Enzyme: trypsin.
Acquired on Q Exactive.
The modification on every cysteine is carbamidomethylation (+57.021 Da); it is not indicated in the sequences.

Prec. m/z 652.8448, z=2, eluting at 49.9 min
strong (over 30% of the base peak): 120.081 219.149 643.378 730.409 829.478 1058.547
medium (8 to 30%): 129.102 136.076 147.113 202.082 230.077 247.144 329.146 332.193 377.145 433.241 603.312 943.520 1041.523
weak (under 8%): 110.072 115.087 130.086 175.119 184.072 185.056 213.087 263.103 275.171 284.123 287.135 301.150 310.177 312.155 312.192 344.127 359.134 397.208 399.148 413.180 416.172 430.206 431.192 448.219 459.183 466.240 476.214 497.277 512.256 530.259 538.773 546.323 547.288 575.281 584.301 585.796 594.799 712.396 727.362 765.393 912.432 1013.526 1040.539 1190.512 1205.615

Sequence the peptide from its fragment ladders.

Converting the precursor at m/z 652.8448 (2+) to neutral mass gives 1303.675 Da.

From the C-terminus, the y series, with water plus one proton (19.018) as its origin:
y1 147.113: +128.095 = K
y2 275.171: +128.058 = Q
y3 332.193: +57.022 = G
y4 433.241: +101.048 = T
y5 546.323: +113.082 = L/I
y6 643.378: +97.055 = P
y7 730.409: +87.031 = S
y8 829.478: +99.069 = V
y9 943.520: +114.042 = N
y10 1058.547: +115.027 = D
y11 1205.615: +147.068 = F
MH+ exceeds the last y ion by 99.07, corresponding to V

b series, N-terminal residue first, counted from a proton (1.007):
b2 247.144: +246.137 = a gap, perhaps F + V
b4 476.214: +229.070 = a gap, perhaps D + N
b5 575.281: +99.067 = V

The peptide that matches is VFDNVSPITGQK, with a calculated mass of 1303.677 Da. The ladders do not distinguish L from I.

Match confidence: 0.99
Interpreted peaks: Imm-F 120.081 | y1-H2O+ 129.102 | y1-NH3+ 130.086 | y1+ 147.113 | internal DN-CO 202.082 | a2+ 219.149 | internal DN 230.077 | b2+ 247.144 | internal FD 263.103 | y2+ 275.171 | internal TGQ 287.135 | internal NVS 301.150 | internal PIT 312.192 | internal DNV 329.146 | y3+ 332.193 | internal FDN 377.145 | y4+ 433.241 | a4+ 448.219 | b4-NH3+ 459.183 | b4+ 476.214 | y5+ 546.323 | a5+ 547.288 | b5+ 575.281 | y11-NH3++ 594.799 | y11++ 603.312 | y6+ 643.378 | y7-H2O+ 712.396 | y7+ 730.409 | y8+ 829.478 | y9+ 943.520 | y10-H2O+ 1040.539 | y10-NH3+ 1041.523 | y10+ 1058.547 | y11+ 1205.615